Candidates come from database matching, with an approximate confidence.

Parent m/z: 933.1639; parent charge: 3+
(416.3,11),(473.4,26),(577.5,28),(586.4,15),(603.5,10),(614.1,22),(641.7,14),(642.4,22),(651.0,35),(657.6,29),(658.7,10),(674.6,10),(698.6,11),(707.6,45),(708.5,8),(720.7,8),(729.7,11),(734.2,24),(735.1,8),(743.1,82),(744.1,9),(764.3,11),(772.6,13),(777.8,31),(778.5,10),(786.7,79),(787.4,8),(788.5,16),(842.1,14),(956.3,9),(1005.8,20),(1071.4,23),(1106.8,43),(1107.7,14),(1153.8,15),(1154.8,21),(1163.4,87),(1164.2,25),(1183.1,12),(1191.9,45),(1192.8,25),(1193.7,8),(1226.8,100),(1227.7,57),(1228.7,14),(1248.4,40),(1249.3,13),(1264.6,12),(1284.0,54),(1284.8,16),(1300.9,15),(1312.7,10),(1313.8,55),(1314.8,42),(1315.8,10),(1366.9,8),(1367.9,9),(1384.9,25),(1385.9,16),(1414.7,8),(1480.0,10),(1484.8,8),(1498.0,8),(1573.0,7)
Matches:
#1 ARNDANPETLAFIASPEIVMALGLAGR, probability 0.99
Mods: none; Formula: C122H201N35O38S; Calculated mass: 2796.4592 Da; Bonds covered: 14 of 26; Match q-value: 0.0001; Stretches of unproven order: A1-N6, P7-A11, P16-I18, G26-R27
Assignments:
- 416.3: y4
- 473.4: y5
- 577.5: b11++
- 586.4: y6
- 614.1: y12++
- 642.4: b6
- 651.0: b12++
- 657.6: y7 or y13++
- 698.6: b13-H2O++
- 707.6: b13++
- 734.2: b14-H2O++
- 743.1: b14++
- 777.8: b15-H2O++
- 786.7: b15++
- 788.5: y8
- 956.3: b18++
- 1005.8: b19++
- 1071.4: b20++
- 1106.8: b21++
- 1163.4: b22++
- 1191.9: b23++
- 1226.8: y12
- 1227.7: y12 13C
- 1248.4: b24++
- 1284.0: b25++
- 1313.8: y13
- 1314.8: y13 13C
- 1366.9: y14-H2O
- 1367.9: y14-NH3
- 1384.9: y14
- 1385.9: y14 13C
- 1480.0: y15-H2O
- 1484.8: b14
- 1498.0: y15

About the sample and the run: Sample details: organism: Bdellovibrio bacteriovorus; material: cells; extract: sucrose gradient top fraction (soluble cytosolic proteins); method: LTQ Orbitrap Velos, CID, 120 min stepped gradient. Protein cleavage by trypsin. The spectra were recorded with CID fragmentation. Fragment masses are of low resolution, good to about 0.5 m/z.